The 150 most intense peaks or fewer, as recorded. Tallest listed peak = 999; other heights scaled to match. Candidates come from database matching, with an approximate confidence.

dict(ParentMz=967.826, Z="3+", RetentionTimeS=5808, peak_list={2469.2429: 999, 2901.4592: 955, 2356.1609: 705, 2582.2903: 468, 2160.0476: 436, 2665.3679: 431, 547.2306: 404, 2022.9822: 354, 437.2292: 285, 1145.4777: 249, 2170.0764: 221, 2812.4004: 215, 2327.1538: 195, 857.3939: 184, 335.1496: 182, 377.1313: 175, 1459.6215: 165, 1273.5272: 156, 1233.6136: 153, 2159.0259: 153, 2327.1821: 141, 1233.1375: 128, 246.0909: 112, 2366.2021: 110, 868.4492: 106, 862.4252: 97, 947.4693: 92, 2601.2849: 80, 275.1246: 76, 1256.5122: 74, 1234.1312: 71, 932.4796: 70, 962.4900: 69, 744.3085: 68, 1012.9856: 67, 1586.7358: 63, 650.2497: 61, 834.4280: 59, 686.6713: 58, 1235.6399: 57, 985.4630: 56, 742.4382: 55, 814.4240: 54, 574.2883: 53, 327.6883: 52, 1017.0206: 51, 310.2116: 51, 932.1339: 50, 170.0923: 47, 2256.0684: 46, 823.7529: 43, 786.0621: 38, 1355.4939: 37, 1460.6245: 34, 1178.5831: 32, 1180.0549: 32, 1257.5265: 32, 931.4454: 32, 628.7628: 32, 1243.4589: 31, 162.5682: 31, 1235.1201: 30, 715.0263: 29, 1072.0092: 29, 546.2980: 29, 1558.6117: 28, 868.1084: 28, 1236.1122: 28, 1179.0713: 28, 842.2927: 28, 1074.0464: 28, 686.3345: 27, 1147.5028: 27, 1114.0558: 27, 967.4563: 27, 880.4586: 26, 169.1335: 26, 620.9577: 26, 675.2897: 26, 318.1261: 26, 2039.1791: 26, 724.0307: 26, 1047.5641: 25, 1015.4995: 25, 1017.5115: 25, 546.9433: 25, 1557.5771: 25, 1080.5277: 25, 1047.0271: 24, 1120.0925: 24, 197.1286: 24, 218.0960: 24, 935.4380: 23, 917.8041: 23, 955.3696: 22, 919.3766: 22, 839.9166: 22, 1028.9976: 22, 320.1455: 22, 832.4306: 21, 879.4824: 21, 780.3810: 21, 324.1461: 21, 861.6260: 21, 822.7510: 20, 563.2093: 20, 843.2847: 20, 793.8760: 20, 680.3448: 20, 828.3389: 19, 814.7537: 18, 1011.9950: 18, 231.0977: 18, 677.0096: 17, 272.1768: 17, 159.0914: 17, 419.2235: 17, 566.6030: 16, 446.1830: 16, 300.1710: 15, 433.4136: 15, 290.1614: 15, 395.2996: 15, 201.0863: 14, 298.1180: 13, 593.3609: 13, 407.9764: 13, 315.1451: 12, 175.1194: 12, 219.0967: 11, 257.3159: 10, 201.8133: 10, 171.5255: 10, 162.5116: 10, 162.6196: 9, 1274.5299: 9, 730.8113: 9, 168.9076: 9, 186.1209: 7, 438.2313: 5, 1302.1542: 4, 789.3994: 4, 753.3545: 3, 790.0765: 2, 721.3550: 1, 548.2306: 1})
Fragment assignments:
219.10,y(2) +EA
320.15,y(3) +T
742.44,y(7)
879.48,y(8) +H
1114.06,y(19)^2+
1233.14,y(21)^2+ +HT
868.11,y(22)^3+ +H
300.17,b(2) +IW
437.23,b(3) +H
574.29,b(4) +H
985.46,b(7) +TFY
834.43,b(13)^2+
947.47,b(15)^2+ +PE
2022.98,b(16) +E
1012.00,b(16)^2+
2160.05,b(17) +H
1080.53,b(17)^2+
2356.16,b(19) +PV
1178.58,b(19)^2+
2469.24,b(20) +L
2582.29,b(21) +L
2812.40,b(23) +TE
201.09,y(2)-18
419.22,b(3)-18
1072.01,b(17)-17^2+
2665.37,b(22)-18
272.18,a(2)
2901.46,precursor
169.13,int. PV-28
197.13,int. PV
231.10,int. TE
275.12,int. HH
310.21,int. PVL
324.15,int. WH
159.09,immonium W
438.23,b(3) isotope
Top candidate: IWHHTFYNELRVAPEEHPVLLTEA (confident, 99%)
PTMs: none
Molecular formula: C135H197N35O37
Theoretical neutral mass: 2900.4610 Da
Explained intensity: 52%
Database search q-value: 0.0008
Precursor neutral mass: 2900.456 Da
Residues the ladder does not order: I1-W2, F6-Y7, N8-A13, P14-E15, P18-V19

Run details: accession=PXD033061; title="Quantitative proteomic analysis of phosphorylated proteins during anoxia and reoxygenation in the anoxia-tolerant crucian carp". Organism of origin: Carassius carassius. The sample: material: brain; extract: phosphopeptides (TiO2 enrichment). Proteins were proteolysed with trypsin. MS used: Q Exactive.